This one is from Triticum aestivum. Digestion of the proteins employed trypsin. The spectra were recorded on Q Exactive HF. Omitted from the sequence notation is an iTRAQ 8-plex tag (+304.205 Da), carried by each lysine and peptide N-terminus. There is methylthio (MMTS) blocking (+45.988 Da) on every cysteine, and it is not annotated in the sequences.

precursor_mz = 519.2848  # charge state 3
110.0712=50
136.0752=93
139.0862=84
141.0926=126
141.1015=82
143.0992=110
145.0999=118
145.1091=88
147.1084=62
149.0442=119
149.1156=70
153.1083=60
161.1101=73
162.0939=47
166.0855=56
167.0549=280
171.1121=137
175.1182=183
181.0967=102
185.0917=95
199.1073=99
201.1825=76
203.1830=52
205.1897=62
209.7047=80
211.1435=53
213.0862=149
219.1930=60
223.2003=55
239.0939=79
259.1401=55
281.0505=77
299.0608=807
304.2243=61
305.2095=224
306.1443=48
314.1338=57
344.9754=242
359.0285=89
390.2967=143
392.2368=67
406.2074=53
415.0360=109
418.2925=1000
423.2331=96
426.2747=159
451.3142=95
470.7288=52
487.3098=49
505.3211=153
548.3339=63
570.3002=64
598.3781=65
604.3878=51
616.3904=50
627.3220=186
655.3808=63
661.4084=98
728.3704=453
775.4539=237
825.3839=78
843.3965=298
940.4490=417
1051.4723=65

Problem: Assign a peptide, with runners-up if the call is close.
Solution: IPTPDTGFFTR
Match probability: 0.99

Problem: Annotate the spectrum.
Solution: y1 at 175.1182, y3 at 423.2331, y4 at 570.3002, y5 at 627.3220, y6 at 728.3704, y7 at 843.3965, y8 at 940.4490, y8²⁺ at 470.7288, b1 at 418.2925, b3 at 616.3904, y2-NH3 at 259.1401, y3-NH3 at 406.2074, y7-H2O at 825.3839, b3-H2O at 598.3781, a1 at 390.2967, int(TGF) at 306.1443, int(TPD) at 314.1338, whole tag at 305.2095

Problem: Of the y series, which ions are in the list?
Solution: y1, y3, y4, y5, y6, y7 and y8.

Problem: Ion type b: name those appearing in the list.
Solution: b1 and b3.

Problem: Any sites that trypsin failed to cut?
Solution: No, none.

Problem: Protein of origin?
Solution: Violaxanthin de-epoxidase (WVDE, Q9AU61), residues 244 to 254; the same sequence is also encoded elsewhere (other genes: 1).